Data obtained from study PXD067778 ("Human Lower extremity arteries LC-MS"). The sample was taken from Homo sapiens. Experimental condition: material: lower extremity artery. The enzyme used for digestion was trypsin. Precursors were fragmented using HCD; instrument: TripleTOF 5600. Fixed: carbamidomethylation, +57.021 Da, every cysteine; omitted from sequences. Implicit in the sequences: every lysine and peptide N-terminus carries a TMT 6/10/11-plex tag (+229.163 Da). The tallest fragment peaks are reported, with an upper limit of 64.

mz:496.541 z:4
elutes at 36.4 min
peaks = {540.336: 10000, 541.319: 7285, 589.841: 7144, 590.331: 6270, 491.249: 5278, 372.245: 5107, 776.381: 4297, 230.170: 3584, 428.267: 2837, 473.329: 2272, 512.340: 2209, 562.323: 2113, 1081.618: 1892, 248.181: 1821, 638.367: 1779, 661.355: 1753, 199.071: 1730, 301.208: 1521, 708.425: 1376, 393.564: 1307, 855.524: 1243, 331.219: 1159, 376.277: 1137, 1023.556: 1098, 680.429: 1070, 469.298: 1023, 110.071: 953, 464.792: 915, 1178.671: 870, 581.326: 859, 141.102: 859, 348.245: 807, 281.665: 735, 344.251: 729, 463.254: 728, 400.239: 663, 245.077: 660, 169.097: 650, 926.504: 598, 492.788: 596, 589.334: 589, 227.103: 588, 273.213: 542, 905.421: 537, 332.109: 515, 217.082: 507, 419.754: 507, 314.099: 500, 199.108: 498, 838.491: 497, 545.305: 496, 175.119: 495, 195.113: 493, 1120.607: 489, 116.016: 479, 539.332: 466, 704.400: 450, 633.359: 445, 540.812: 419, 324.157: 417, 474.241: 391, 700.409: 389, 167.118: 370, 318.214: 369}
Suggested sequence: AAPAPAPPPEPERPK
Estimated confidence: firm, 99%
Modified residues: only the fixed ones
Elemental formula: C85[13C]8H149N21[15N]2O24
Explained intensity: 61%
Bonds covered: 11 of 14
From protein: Myosin light chain 3 (MYL3, P08590)
Location: 19-33
Protein's organism: Homo sapiens
Stretches of unproven order: P5-A6, P11-R13
What each peak is: y1 376.277, y2 473.329, y5 855.524, y5 2+ 428.267, y6 2+ 492.788, y7 1081.618, y7 2+ 541.319, y8 1178.671, y8 2+ 589.841, y8 3+ 393.564, y9 2+ 638.367, b1 301.208, b2 372.245, b3 469.298, b4 540.336, b6 708.425, y5-NH3 2+ 419.754, y8-NH3 2+ 581.326, a1 273.213, a2 344.251, a4 512.340, a6 680.429, internal-AP-CO 141.102, internal-PP-CO 167.118, internal-AP 169.097, internal-PP 195.113, internal-PE-CO 199.108, internal-PE 227.103, internal-PPE 324.157, whole tag 230.170